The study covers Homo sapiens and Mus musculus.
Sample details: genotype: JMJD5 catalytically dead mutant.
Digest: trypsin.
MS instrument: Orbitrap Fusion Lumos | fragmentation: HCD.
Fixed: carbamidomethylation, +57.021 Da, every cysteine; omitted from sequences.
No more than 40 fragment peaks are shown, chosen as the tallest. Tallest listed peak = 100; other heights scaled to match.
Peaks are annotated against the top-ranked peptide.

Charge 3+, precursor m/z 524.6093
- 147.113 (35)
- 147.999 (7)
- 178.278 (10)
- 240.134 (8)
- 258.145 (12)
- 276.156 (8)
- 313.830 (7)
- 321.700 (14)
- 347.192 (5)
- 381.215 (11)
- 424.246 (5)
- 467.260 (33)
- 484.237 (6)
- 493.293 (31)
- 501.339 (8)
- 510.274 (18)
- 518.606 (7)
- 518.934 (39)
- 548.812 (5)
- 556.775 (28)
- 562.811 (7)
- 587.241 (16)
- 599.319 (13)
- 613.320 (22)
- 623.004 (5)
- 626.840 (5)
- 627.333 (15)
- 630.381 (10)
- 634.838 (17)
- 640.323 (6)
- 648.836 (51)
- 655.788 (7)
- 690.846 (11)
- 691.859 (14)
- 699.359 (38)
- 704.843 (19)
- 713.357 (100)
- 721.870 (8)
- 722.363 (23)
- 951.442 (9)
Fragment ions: 713.357 -> b11++, 648.836 -> b10++, 518.934 -> precursor-NH3+++, 147.113 -> y1, 467.260 -> y11+++, 493.293 -> y8++, 556.775 -> b8++, 613.320 -> b9++, 704.843 -> b11-NH3++, 587.241 -> b4, 258.145 -> y2-H2O, 276.156 -> y2, 518.606 -> precursor-H2O+++, 640.323 -> b10-NH3++, 484.237 -> b7-NH3++, 424.246 -> y10+++, 548.812 -> y9-H2O++, 347.192 -> y3
Potential peptides:
1. [Carbamyl]-EEREIRQQLAEK, 0.35
Neutral mass: 1570.806 Da